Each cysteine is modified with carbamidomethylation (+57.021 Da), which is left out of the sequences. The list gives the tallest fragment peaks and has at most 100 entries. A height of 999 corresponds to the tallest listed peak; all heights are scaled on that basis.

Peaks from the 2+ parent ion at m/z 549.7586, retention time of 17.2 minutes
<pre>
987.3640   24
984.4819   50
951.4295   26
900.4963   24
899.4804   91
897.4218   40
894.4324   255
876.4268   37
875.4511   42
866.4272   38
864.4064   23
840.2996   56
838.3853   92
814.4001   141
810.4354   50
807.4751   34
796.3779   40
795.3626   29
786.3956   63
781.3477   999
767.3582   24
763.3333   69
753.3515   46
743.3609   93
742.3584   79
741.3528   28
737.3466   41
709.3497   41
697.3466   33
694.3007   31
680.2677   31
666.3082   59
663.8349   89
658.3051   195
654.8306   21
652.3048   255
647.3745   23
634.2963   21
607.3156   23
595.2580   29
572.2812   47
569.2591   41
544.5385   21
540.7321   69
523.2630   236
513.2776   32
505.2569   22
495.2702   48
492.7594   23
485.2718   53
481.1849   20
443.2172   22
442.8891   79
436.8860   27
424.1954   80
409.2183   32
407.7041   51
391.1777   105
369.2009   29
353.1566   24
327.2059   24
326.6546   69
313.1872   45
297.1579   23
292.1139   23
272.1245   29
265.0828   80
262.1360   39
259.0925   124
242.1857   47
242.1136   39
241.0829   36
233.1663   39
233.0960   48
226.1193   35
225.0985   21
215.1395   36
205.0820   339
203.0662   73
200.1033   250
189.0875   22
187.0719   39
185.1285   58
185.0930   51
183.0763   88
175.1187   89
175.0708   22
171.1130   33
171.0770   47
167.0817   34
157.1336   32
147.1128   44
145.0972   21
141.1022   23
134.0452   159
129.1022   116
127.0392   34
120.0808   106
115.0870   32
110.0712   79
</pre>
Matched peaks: 134.0452 is y1 +D, 205.0820 is y2 +A, 225.0985 is b2 +HS, 353.1566 is b3 +Q, 424.1954 is b4 +A, 523.2630 is b5 +V, 262.1360 is b5(2+), 652.3048 is b6 +E, 326.6546 is b6(2+), 781.3477 is b7 +E, 391.1777 is b7(2+), 894.4324 is b8 +L, 187.0719 is y2-H2O, 505.2569 is b5-H2O, 634.2963 is b6-H2O, 763.3333 is b7-H2O, 876.4268 is b8-H2O, 495.2702 is a5, 753.3515 is a7, 157.1336 is LA-CO internal, 171.1130 is AV internal, 185.1285 is LA internal, 200.1033 is QA internal, 241.0829 is EE-H2O internal, 259.0925 is EE internal, 443.2172 is EELA internal, 110.0712 is H immonium
Rank 1: HSQAVEELAD [99%]
Formula: C45H71N13O19
Error: +3.4 ppm
Matched intensity: 50%
Bonds covered: 8 of 9
From protein: Myosin-9 (Myh9, Q8VDD5)
Taxon: Mus musculus
Measured neutral mass: 1097.503 Da
Residues whose order the peaks leave open: H1-S2

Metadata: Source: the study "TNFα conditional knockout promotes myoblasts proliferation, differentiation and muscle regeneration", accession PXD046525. The biological material was derived from Mus musculus. Recorded for this sample: material: primary myoblasts; genotype: floxed control (Tnf flox); time: 2 days differentiation; extract: nuclear protein fraction. enzyme=trypsin. Which instrument and fragmentation? Orbitrap Exploris 480 and HCD.